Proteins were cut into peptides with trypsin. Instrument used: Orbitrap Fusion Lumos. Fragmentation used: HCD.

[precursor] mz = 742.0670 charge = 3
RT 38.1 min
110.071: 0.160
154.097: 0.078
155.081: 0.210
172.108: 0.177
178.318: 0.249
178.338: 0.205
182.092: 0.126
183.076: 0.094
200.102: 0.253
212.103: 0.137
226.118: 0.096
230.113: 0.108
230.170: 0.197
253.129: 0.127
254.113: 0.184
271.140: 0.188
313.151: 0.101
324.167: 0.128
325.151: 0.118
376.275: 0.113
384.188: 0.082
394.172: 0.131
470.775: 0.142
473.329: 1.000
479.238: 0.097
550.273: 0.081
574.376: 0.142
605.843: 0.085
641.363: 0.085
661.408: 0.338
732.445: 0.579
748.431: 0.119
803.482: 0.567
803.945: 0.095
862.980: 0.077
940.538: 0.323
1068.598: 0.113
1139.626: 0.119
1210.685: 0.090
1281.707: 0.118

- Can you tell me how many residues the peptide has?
  Peptide length = 21 residues.

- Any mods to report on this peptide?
  Yes, this peptide has a TMT 6/10/11-plex tag on K21.

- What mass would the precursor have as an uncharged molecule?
  The m/z less the proton mass (1.00728), all multiplied by 3, is 2223.179 Da.

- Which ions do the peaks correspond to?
  m/z 473.329: y2
m/z 732.445: y5
m/z 803.482: y6
m/z 661.408: y4
m/z 940.538: y7
m/z 200.102: b2
m/z 230.170: tag ion
m/z 271.140: b3
m/z 254.113: b3-NH3
m/z 172.108: a2
m/z 110.071: imm H
m/z 470.775: y7^2
m/z 574.376: y3
m/z 212.103: int. TQ-H2O
m/z 324.167: b4-H2O
m/z 253.129: b3-H2O
m/z 182.092: b2-H2O
m/z 748.431: y13^2
m/z 1139.626: y9
m/z 325.151: b4-NH3
m/z 1281.707: y11
m/z 1068.598: y8
m/z 376.275: y1
m/z 230.113: int. TQ
m/z 803.945: y14-NH3^2
m/z 183.076: b2-NH3
m/z 1210.685: y10
m/z 605.843: y10^2
m/z 641.363: y11^2
m/z 862.980: y15^2

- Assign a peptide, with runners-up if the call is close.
  QAAASATQTIAAAQHAASTPK[TMT6plex]
Assignment confidence: 99%
Runners-up: none found